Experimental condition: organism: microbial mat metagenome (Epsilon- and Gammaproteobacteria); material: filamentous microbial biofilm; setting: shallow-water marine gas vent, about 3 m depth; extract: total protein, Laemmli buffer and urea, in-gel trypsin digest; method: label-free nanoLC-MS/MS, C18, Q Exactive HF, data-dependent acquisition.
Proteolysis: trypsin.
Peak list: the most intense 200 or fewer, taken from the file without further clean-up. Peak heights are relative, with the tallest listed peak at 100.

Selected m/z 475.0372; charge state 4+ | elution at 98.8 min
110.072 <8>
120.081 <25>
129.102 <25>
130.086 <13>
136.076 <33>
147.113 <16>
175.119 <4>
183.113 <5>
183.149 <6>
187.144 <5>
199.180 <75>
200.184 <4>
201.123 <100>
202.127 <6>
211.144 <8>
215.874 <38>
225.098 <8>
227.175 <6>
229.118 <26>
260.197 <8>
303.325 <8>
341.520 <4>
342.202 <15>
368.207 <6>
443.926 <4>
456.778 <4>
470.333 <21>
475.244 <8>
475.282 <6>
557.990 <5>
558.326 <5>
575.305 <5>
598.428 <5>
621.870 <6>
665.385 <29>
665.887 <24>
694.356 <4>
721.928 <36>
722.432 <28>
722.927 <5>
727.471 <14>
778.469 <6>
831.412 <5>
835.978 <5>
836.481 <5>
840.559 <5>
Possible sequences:
#1 LIDIISHQHIEKPLLK (99%)
PTMs: none
Elemental formula: C88H149N23O23
Theoretical neutral mass: 1896.1197 Da
Precursor mass error: +0.0 ppm
Cleavages seen: 12 of 15
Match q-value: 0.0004
Residues whose order the peaks leave open: H7-H9
Peak labels: y1 at 147.113, y2 at 260.197, y3++ at 187.144, y4 at 470.333, y5 at 598.428, y6 at 727.471, y7 at 840.559, y10++ at 621.870, y11++ at 665.385, y11+++ at 443.926, y12++ at 721.928, y13++ at 778.469, y14++ at 835.978, b2 at 227.175, b3 at 342.202, y1-H2O at 129.102, y1-NH3 at 130.086, a2 at 199.180, internal IS-H2O at 183.113, internal PL-CO at 183.149, internal IS at 201.123, internal PL at 211.144, internal SH at 225.098, internal ID at 229.118, imm. H at 110.072, a2 isotope at 200.184, internal IS isotope at 202.127, y11++ isotope at 665.887, y12++ isotope at 722.432, y14++ isotope at 836.481